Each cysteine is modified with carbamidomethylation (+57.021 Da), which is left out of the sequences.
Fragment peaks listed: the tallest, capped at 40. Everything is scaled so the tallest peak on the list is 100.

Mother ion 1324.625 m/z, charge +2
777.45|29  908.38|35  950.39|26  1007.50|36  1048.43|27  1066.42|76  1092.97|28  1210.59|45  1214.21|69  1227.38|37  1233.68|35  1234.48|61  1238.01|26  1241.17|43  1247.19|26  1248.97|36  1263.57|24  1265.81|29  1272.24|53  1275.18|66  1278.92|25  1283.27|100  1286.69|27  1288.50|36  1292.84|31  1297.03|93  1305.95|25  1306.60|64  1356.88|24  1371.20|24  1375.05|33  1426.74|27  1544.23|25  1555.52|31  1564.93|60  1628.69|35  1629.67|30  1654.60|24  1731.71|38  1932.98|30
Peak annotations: y7 (777.45), y8 (908.38), y10 (1066.42), y12 (1292.84), y15 (1731.71), b12 (1227.38), y10-H2O (1048.43)
Putative IDs:
1) TLSAGESAAEYFELLGTMIDSEASR [0.90]
Formula: C113H178N28O43S | Calculated mass: 2647.2323 Da | Explained intensity: 17% | Backbone bonds with an ion: 6 of 24 | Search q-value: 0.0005 | Measured neutral mass: 2647.235 Da | Order not shown by the fragments: T1-E10, Y11-F12, G16-T17, I19-R25

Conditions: The protease here was trypsin. The technique used to fragment the peptides was CID. Low-resolution MS/MS; allow 0.5 m/z on fragment masses.